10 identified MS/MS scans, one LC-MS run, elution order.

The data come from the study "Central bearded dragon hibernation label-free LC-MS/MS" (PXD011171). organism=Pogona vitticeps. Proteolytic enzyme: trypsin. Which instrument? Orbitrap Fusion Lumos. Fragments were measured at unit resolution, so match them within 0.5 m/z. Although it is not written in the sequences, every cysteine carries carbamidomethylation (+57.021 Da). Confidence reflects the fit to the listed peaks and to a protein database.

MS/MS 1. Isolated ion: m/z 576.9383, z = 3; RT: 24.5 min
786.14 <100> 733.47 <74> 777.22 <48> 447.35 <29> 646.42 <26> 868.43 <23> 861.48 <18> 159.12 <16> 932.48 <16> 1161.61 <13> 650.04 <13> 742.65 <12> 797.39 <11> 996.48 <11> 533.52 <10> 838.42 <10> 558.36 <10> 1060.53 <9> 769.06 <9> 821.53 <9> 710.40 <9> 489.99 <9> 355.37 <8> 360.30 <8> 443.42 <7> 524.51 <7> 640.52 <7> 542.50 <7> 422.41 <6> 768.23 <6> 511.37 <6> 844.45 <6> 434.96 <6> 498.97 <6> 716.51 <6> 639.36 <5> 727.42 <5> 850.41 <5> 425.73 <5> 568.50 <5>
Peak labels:
| m/z | ion |
|---|---|
| 360.30 | y3 +GQR |
| 447.35 | y4 +S |
| 646.42 | y6 +AQ |
| 733.47 | y7 +S |
| 861.48 | y8 +Q |
| 932.48 | y9 +A |
| 1060.53 | y10 +Q |
| 1161.61 | y11 +T |
| 650.04 | y12++ +H |
| 742.65 | y14++ +GQ |
| 786.14 | y15++ +S |
| 524.51 | y15+++ |
| 821.53 | y16++ +A |
| 159.12 | b2 +SA |
| 797.39 | b8 |
| 868.43 | b9 +A |
| 434.96 | b9++ |
| 996.48 | b10 +Q |
| 498.97 | b10++ |
| 542.50 | b11++ +S |
| 558.36 | y5-NH3 |
| 716.51 | y7-NH3 |
| 844.45 | y8-NH3 |
| 422.41 | y8-H2O++ |
| 850.41 | b9-H2O |
| 425.73 | b9-H2O++ |
| 533.52 | b11-H2O++ |
| 769.06 | b16-H2O++ |
Leading candidate: SASGQHTQAQSAQSGQR
P(correct): 0.99
Calculated monoisotopic mass: 1727.7935 Da; Mass error: -0.3 ppm; Matched intensity: 79%; Taxon: Pogona vitticeps

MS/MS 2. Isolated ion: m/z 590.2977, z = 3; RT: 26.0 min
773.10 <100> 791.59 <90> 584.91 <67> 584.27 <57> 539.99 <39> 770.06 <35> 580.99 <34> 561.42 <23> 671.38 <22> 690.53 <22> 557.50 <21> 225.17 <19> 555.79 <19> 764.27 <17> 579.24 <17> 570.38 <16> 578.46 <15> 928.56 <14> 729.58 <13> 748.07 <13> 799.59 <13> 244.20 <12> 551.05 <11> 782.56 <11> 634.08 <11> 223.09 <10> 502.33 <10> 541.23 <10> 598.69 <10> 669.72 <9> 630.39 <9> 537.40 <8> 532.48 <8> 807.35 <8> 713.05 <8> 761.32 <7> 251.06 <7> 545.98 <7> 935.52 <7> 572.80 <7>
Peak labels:
| m/z | ion |
|---|---|
| 630.39 | y5 |
| 729.58 | y13++ |
| 773.10 | y14++ +S |
| 225.17 | b2 +SH |
| 570.38 | b11++ |
| 532.48 | b15+++ |
| 557.50 | y10-H2O++ |
| 502.33 | y4 or y9++ |
| 561.42 | b11-H2O++ or y15+++ |
| 584.27 | p-H2O+++ |
Leading candidate: SHSVRAQSGNDKNVNR
P(correct): 0.90
Calculated monoisotopic mass: 1767.8725 Da; Mass error: -0.7 ppm; Matched intensity: 33%; Taxon: Pogona vitticeps

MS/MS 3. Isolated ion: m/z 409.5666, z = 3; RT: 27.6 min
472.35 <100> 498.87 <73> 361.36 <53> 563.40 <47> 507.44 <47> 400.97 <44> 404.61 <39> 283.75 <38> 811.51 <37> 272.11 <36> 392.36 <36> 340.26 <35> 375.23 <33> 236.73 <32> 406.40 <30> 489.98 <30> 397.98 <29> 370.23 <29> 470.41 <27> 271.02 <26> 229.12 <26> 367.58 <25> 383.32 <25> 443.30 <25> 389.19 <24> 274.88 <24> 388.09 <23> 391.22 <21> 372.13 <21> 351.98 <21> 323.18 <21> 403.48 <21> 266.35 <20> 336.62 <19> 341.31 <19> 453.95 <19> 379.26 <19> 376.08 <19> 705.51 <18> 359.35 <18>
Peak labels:
| m/z | ion |
|---|---|
| 375.23 | y3 +LSR |
| 472.35 | y4 +P |
| 236.73 | y4++ |
| 811.51 | y7 +PNK |
| 406.40 | y7++ |
| 470.41 | y8++ +K |
| 563.40 | y10++ +GE |
Leading candidate: TGEKPNKPLSR
P(correct): 0.99
Calculated monoisotopic mass: 1225.6779 Da; Mass error: +0.1 ppm; Matched intensity: 24%; Taxon: Pogona vitticeps

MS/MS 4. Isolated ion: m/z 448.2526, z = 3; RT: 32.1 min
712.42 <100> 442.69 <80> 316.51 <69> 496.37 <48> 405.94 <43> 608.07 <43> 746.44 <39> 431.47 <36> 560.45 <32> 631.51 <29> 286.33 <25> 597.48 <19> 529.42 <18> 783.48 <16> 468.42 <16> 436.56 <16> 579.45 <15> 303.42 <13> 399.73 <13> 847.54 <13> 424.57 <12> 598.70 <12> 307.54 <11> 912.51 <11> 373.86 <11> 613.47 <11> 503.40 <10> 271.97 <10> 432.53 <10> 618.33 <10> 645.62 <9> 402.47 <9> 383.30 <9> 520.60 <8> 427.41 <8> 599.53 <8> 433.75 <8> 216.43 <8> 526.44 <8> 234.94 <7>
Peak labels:
| m/z | ion |
|---|---|
| 303.42 | y2 +RK |
| 431.47 | y3 +K |
| 216.43 | y3++ |
| 560.45 | y4 +E |
| 631.51 | y5 +A |
| 316.51 | y5++ |
| 746.44 | y6 +D |
| 373.86 | y6++ |
| 847.54 | y7 +T |
| 424.57 | y7++ |
| 529.42 | y9++ +PL |
| 286.33 | b2 +(ac)-SR |
| 383.30 | b3 +P |
| 496.37 | b4 +L |
| 597.48 | b5 +T |
| 712.42 | b6 +D |
| 783.48 | b7 +A |
| 912.51 | b8 +E |
| 613.47 | y5-H2O |
| 579.45 | b5-H2O |
| 468.42 | a4 |
| 520.60 | y9-H2O++ or b9++ |
| 442.69 | p-H2O+++ |
| 432.53 | y3 isotope |
Leading candidate: (ac)-SRPLTDAEKRK
P(correct): 0.99
Calculated monoisotopic mass: 1341.7365 Da; Mass error: -0.4 ppm; Matched intensity: 74%; Taxon: Pogona vitticeps

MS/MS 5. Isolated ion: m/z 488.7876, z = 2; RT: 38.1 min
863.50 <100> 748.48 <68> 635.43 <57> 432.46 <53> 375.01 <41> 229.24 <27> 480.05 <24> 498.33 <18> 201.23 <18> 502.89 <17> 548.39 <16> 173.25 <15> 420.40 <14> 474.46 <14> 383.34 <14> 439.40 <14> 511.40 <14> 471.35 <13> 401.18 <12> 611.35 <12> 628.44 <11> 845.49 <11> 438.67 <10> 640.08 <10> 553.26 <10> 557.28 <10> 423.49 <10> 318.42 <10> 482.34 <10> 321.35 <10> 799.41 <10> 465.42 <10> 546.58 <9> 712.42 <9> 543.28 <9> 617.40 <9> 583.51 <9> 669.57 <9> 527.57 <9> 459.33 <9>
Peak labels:
| m/z | ion |
|---|---|
| 321.35 | y3 +SSK |
| 420.40 | y4 +V |
| 548.39 | y5 +K |
| 635.43 | y6 +S |
| 318.42 | y6++ |
| 748.48 | y7 +L |
| 375.01 | y7++ |
| 863.50 | y8 +D |
| 432.46 | y8++ |
| 229.24 | b2 +ID |
| 557.28 | b5 +LSK |
| 617.40 | y6-H2O |
| 845.49 | y8-H2O |
| 201.23 | a2 |
| 628.44 | a6 |
| 480.05 | p-H2O++ |
Leading candidate: IDLSKVSSK
P(correct): 0.99
Calculated monoisotopic mass: 975.5601 Da; Mass error: +0.6 ppm; Matched intensity: 64%; Taxon: Pogona vitticeps

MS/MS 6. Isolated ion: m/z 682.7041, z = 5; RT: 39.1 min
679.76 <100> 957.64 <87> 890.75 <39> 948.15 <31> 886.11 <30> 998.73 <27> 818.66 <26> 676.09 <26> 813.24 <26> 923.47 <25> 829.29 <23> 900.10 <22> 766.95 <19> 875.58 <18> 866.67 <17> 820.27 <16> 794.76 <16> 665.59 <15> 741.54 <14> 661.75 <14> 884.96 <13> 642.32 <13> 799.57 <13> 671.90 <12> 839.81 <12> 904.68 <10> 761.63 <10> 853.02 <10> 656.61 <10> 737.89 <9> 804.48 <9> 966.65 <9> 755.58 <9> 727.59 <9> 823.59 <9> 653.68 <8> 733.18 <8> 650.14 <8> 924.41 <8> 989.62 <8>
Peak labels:
| m/z | ion |
|---|---|
| 904.68 | y15++ |
| 948.15 | y16++ +S |
| 998.73 | y17++ +T |
| 890.75 | y23+++ |
| 642.32 | b6 |
| 989.62 | y17-H2O++ |
Leading candidate: CGETGHVAINCSKTSEVNCYRCGESGHLAR
P(correct): 0.90
Calculated monoisotopic mass: 3408.4816 Da; Mass error: +0.7 ppm; Matched intensity: 16%; Taxon: Pogona vitticeps

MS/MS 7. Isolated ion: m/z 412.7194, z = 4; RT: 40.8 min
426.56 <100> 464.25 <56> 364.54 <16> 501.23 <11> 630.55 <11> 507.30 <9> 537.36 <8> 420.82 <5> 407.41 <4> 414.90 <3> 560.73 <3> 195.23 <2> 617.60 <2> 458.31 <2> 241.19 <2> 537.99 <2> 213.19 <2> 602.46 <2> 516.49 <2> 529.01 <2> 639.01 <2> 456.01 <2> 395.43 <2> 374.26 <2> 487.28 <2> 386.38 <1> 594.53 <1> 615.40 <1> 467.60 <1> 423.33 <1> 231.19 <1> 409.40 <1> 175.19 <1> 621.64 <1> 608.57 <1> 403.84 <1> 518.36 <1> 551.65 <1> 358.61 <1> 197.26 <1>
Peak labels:
| m/z | ion |
|---|---|
| 364.54 | y8+++ |
| 407.41 | y9+++ +E |
| 426.56 | y10+++ +G |
| 507.30 | y12+++ +EI |
| 501.23 | y12-H2O+++ |
| 241.19 | b2-H2O |
| 464.25 | y7++ or y11+++ |
Leading candidate: EEIGEYRRQLQAR
P(correct): 0.99
Calculated monoisotopic mass: 1646.8489 Da; Mass error: -0.2 ppm; Matched intensity: 73%; Taxon: Pogona vitticeps

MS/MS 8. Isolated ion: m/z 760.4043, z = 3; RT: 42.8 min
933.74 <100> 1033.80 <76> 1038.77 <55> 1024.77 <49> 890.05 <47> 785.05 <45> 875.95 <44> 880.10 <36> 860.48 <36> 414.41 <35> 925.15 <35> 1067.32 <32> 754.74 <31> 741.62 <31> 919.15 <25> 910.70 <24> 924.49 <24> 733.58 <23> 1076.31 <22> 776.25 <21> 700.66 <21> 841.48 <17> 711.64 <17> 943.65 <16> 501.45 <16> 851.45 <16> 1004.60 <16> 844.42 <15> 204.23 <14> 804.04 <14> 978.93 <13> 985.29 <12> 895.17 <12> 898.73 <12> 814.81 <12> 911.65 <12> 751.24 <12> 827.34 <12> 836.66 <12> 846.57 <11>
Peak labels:
| m/z | ion |
|---|---|
| 204.23 | y2 +GK |
| 414.41 | y4 +PL |
| 501.45 | y5 +S |
| 711.64 | y7 +PI |
| 880.10 | y16++ |
| 985.29 | y18++ +PI |
| 1033.80 | y19++ +P |
| 785.05 | b14++ |
| 890.05 | b16++ +PI |
| 933.74 | b17++ +S |
| 1038.77 | b19++ +PL |
| 1067.32 | b20++ +G |
| 776.25 | b14-H2O++ |
| 924.49 | b17-H2O++ |
| 741.62 | b13++ or y20+++ |
| 754.74 | p-H2O+++ |
Leading candidate: GRPPIRTQTSEEESPISPLGK
P(correct): 0.99
Calculated monoisotopic mass: 2278.1917 Da; Mass error: -0.3 ppm; Matched intensity: 55%; Taxon: Pogona vitticeps

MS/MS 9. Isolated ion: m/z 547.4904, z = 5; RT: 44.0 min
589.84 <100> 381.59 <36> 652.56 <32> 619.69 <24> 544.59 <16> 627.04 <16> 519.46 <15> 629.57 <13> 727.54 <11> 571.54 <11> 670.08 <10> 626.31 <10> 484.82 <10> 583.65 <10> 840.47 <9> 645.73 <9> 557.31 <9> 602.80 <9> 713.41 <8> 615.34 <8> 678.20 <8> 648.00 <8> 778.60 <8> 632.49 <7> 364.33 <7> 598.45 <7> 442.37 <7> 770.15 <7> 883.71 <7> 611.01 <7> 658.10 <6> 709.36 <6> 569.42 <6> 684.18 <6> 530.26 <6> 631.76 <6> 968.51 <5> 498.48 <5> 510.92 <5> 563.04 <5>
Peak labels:
| m/z | ion |
|---|---|
| 571.54 | y10++ |
| 678.20 | y12++ +VD |
| 778.60 | y14++ +TV |
| 519.46 | y14+++ |
| 557.31 | y15+++ +L |
| 883.71 | y16++ +P |
| 598.45 | b6 |
| 364.33 | b7++ +E |
| 968.51 | b9 +LQ |
| 484.82 | b9++ |
| 589.84 | b11++ +PL |
| 709.36 | b7-H2O |
| 840.47 | b8 or y8-NH3 |
Leading candidate: KMGSGHELQPLTVVDQRPPSRASSR
P(correct): 0.90
Calculated monoisotopic mass: 2732.4140 Da; Mass error: +0.6 ppm; Matched intensity: 41%; Taxon: Pogona vitticeps

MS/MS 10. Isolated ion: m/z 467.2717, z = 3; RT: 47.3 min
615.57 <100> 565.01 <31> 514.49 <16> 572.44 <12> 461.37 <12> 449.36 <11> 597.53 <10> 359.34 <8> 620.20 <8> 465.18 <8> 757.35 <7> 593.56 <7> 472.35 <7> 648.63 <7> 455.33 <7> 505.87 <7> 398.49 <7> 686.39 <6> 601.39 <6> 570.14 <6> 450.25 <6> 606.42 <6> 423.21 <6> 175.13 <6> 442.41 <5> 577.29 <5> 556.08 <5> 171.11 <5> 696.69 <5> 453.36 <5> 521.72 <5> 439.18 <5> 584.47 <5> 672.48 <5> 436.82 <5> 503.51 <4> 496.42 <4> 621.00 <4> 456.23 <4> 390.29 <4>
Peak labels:
| m/z | ion |
|---|---|
| 175.13 | y1 +R |
| 359.34 | y3 +LA |
| 472.35 | y4 +I |
| 601.39 | y5 +E |
| 672.48 | y6 +A |
| 514.49 | y9++ +QRA |
| 565.01 | y10++ +T |
| 615.57 | y11++ +T |
| 171.11 | b2 +GL |
| 455.33 | y4-NH3 |
| 461.37 | p-H2O+++ |
Leading candidate: GLTTQRAAEILAR
P(correct): 0.99
Calculated monoisotopic mass: 1398.7943 Da; Mass error: -0.7 ppm; Matched intensity: 53%; Taxon: Pogona vitticeps